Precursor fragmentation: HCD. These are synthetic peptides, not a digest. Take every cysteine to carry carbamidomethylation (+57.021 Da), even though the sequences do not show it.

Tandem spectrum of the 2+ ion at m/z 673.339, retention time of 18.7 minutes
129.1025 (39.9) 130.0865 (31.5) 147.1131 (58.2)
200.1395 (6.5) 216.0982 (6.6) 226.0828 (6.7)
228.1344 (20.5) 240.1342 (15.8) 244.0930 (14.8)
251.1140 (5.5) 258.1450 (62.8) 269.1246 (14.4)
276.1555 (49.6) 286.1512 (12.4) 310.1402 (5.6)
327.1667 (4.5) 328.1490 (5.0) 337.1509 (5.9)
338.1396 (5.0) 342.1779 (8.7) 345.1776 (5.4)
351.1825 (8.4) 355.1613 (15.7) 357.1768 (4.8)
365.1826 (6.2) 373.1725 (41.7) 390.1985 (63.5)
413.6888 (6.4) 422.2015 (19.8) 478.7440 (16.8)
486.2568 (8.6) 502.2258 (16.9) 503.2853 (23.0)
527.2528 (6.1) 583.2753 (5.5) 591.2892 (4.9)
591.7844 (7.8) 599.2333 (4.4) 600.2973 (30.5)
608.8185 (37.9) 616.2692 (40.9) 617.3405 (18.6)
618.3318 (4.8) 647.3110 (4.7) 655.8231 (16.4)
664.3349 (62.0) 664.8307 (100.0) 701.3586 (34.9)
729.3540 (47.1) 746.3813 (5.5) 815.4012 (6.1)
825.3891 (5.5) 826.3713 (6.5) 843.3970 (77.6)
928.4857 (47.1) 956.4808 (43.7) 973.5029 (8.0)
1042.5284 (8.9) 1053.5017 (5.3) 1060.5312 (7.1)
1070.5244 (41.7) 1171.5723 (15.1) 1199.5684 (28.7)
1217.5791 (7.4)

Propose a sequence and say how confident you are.
ERSENINLNEK, high

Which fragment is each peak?
m/z 147.1131: y1
m/z 276.1555: y2
m/z 390.1985: y3
m/z 503.2853: y4
m/z 973.5029: y8
m/z 1060.5312: y9
m/z 608.8185: y10++
m/z 286.1512: b2
m/z 502.2258: b4
m/z 616.2692: b5
m/z 729.3540: b6
m/z 365.1826: b6++
m/z 843.3970: b7
m/z 422.2015: b7++
m/z 956.4808: b8
m/z 478.7440: b8++
m/z 1070.5244: b9
m/z 1199.5684: b10
m/z 129.1025: y1-H2O
m/z 130.0865: y1-NH3
m/z 258.1450: y2-H2O
m/z 373.1725: y3-NH3
m/z 486.2568: y4-NH3
m/z 269.1246: b2-NH3
m/z 825.3891: b7-H2O
m/z 826.3713: b7-NH3
m/z 413.6888: b7-NH3++
m/z 1053.5017: b9-NH3
m/z 527.2528: b9-NH3++
m/z 701.3586: a6
m/z 815.4012: a7
m/z 928.4857: a8
m/z 1042.5284: a9
m/z 1171.5723: a10
m/z 664.3349: p-H2O++
m/z 664.8307: p-NH3++
m/z 200.1395: int. NI-CO
m/z 216.0982: int. EN-CO
m/z 226.0828: int. EN-H2O
m/z 228.1344: int. NI
m/z 244.0930: int. EN
m/z 342.1779: int. NIN
m/z 357.1768: int. ENI

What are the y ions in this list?
y1, y2, y3, y4, y8, y9 and y10.